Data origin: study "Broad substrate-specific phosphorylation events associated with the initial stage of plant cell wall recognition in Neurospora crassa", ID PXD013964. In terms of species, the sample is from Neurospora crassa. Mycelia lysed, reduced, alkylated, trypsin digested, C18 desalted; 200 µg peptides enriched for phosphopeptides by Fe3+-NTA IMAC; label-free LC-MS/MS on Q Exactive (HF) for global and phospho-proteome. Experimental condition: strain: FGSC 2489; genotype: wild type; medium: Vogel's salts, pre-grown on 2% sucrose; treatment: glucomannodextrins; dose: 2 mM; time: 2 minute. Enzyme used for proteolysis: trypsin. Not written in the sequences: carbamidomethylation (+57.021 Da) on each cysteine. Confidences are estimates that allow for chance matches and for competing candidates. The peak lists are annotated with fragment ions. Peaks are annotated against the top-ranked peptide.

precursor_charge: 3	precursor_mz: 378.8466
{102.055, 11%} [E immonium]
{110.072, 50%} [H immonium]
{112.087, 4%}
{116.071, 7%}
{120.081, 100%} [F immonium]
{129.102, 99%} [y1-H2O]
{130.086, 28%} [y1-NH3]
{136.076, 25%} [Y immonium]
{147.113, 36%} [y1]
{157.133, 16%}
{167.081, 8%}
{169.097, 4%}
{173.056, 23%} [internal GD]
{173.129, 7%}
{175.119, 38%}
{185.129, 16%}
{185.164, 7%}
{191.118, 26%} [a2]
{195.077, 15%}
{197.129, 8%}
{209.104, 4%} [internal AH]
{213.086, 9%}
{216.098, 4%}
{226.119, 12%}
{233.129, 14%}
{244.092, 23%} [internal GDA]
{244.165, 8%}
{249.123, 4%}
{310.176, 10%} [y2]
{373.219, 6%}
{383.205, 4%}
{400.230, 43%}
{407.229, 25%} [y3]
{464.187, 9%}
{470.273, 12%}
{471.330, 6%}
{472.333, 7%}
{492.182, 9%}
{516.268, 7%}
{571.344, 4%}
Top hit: AFEGDAHPYK
Assignment confidence: 90%
Mods: none
Calculated mass: 1133.5142 Da
Error: +3.3 ppm
Matched intensity: 62%
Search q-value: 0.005
Source protein: Large ribosomal subunit protein uL13m (mrpl23, Q7SBV6)
Residues: 143-152
Species: Neurospora crassa
Measured neutral mass: 1133.518 Da
Stretches of unproven order: A1-H7